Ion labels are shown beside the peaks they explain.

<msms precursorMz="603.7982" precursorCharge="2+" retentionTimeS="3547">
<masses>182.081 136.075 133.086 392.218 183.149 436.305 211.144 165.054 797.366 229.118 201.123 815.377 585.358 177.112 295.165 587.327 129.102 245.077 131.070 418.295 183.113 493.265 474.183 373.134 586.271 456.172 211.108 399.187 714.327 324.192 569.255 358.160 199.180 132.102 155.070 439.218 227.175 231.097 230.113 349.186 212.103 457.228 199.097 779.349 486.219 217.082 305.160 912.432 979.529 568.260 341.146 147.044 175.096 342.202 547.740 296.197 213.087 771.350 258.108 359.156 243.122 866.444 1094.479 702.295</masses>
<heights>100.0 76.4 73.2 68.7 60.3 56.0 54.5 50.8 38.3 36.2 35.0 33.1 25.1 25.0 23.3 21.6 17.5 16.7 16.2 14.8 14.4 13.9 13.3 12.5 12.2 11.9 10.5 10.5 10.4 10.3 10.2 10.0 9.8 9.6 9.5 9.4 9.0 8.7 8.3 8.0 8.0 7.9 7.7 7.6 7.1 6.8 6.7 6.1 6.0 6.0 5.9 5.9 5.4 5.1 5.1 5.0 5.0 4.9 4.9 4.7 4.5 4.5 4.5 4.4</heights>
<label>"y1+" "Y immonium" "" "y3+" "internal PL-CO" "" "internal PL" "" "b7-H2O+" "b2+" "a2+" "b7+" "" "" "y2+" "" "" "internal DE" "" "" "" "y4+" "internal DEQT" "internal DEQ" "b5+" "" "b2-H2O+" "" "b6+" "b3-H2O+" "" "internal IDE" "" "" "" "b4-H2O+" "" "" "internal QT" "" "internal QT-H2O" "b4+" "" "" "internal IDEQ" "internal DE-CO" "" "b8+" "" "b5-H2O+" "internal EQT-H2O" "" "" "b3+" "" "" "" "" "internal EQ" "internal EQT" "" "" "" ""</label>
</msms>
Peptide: EVIDEQTPLY
ID confidence: 99%
Mods: none
Explained intensity: 60%
Bond coverage: 8 of 9
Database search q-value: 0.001
Source protein: Protocadherin Fat 1 (FAT1, Q14517)
Location: 4404-4413
Measured neutral mass: 1205.582 Da
Residues whose order the peaks leave open: E1-V2

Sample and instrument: Sample: Homo sapiens. W6/32 immunoprecipitation of MHC class I from CHAPS lysates, TFA elution, split onto C18 Sep-Pak with 5/20/35/50% ACN or sequential elution, C18 desalting; nanoLC (EASY-nLC 1200, C18-AQ, 44 min) on Orbitrap Exploris 480 / Q Exactive, DDA. Sample conditions: strain: LP-1; material: cell line MHC class I immunopeptides; extract: 20% acetonitrile C18 elution. No protease was used to prepare these peptides. Peptide fragmentation: HCD.